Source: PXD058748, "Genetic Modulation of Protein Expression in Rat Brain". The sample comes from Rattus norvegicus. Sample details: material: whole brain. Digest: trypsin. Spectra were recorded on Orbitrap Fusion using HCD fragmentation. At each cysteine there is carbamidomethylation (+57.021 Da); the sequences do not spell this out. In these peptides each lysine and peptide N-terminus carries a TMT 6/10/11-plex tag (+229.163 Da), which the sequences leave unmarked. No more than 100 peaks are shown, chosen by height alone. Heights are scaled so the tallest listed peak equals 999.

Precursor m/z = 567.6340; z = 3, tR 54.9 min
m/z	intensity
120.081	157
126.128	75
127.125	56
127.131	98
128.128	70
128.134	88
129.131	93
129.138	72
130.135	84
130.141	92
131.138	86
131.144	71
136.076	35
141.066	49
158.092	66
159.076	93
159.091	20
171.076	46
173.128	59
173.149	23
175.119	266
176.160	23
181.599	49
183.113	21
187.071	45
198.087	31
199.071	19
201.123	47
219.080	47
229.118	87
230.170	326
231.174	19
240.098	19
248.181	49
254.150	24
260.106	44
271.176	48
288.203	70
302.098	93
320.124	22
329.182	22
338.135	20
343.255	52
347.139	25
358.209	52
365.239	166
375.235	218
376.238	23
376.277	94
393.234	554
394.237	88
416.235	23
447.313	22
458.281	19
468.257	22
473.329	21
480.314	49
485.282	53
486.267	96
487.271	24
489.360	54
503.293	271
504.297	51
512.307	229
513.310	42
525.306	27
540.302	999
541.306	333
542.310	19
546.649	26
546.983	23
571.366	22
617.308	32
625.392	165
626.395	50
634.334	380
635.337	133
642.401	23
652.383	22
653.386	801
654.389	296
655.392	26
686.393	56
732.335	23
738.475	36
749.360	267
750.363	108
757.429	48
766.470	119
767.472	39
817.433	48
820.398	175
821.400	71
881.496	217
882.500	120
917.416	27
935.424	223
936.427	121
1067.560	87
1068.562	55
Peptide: YFLLDADMQSLR
Est. probability: 0.99
Modifications: only the fixed ones; Formula: C74[13C]4H122N17[15N]O22S; Precursor error: -0.3 ppm; Intensity explained: 89%; From protein: Phosphoinositide phospholipase C (Plcl2, F1M324); Protein's organism: Rattus norvegicus
Peak identities: b(2) (540.302), b(3) (653.386), b(1) (393.234), y(5) (634.334), b(2) iso1 (541.306), whole tag (230.170), b(3) iso1 (654.389), y(4) (503.293), y(6) (749.360), y(1) (175.119), a(2) (512.307), y(8) (935.424), y(3) (375.235), b(5) (881.496), y(7) (820.398), a(1) (365.239), a(3) (625.392), immonium F (120.081), y(5) iso1 (635.337), y(8) iso1 (936.427), b(5) iso1 (882.500), b(4) (766.470), y(6) iso1 (750.363), tag reporter (127.131), y(4)-NH3 (486.267), tag reporter (129.131), DAD internal (302.098), DA-CO internal (159.076), tag reporter (130.141), tag reporter (128.134), b(1) iso1 (394.237), LD internal (229.118), b(7) (1067.560), tag reporter (131.138), tag reporter (130.135), tag reporter (126.128), tag reporter (129.138), y(7) iso1 (821.400), tag reporter (131.144), y(2) (288.203), tag reporter (128.128), y(1)-NH3 (158.092), SL-CO internal (173.128), tag reporter (127.125), b(7) iso1 (1068.562), y(4)-H2O (485.282), y(3)-NH3 (358.209), y(4) iso1 (504.297), a(3) iso1 (626.395), y(2)-NH3 (271.176), SL internal (201.123), DA internal (187.071), MQ internal (260.106), a(2) iso1 (513.310), b(4) iso1 (767.472), a(4) (738.475), immonium Y (136.076), y(5)-NH3 (617.308), y(8)-H2O (917.416), b(3) iso2 (655.392), MQS internal (347.139), y(4)-NH3 iso1 (487.271), y(3) iso1 (376.238), y(6)-NH3 (732.335), QSL internal (329.182), SL-H2O internal (183.113), whole tag iso1 (231.174), b(2) iso2 (542.310)